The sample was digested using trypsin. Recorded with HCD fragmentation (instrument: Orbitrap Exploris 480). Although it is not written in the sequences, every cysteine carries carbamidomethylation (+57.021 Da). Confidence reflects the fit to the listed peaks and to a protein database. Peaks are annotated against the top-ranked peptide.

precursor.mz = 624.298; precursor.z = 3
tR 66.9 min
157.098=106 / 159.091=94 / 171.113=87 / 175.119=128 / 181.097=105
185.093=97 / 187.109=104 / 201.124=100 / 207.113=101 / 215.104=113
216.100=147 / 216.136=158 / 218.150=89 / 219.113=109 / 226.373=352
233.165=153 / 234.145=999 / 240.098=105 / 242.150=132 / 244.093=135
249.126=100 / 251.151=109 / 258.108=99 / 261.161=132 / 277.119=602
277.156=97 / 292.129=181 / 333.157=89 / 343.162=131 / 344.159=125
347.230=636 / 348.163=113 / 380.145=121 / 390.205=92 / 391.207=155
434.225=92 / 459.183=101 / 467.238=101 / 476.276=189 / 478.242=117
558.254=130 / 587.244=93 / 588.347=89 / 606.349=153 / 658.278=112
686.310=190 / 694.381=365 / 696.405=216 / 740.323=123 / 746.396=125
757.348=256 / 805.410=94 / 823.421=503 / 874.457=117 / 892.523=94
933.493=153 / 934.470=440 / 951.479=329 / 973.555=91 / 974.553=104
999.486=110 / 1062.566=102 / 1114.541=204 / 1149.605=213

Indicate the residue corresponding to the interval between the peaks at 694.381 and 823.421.
The two peaks differ by 129.040; this matches glutamate (E), residue mass 129.043.

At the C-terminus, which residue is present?
It is lysine (K).

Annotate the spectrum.
234.145 y2
347.230 y3
277.119 FE internal
823.421 y7
694.381 y6
951.479 y8
757.348 b7
1114.541 y9
686.310 b6
476.276 y4
292.129 YQ internal
216.136 y2-H2O
216.100 QS internal
244.093 DQ internal
343.162 b3
558.254 b5
344.159 QSQ internal
740.323 b7-NH3
215.104 b2
219.113 AF internal
240.098 QE-H2O internal
187.109 a2
467.238 y8-H2O++
459.183 DQSQ internal
249.126 FE-CO internal
201.124 IS internal
258.108 QE internal
805.410 y7-H2O
390.205 FEI internal

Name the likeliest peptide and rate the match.
#1 VDQSQQAYQEAFEISK [almost certain, 99%]

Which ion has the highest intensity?
m/z 234.145 corresponds to y2, i.e. the last 2 residues (SK), charge 1+.

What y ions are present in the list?
y2, y3, y4, y6, y7, y8 and y9.

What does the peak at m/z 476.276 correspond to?
It is y4 at m/z 476.276: the last 4 residues (EISK), charge 1+.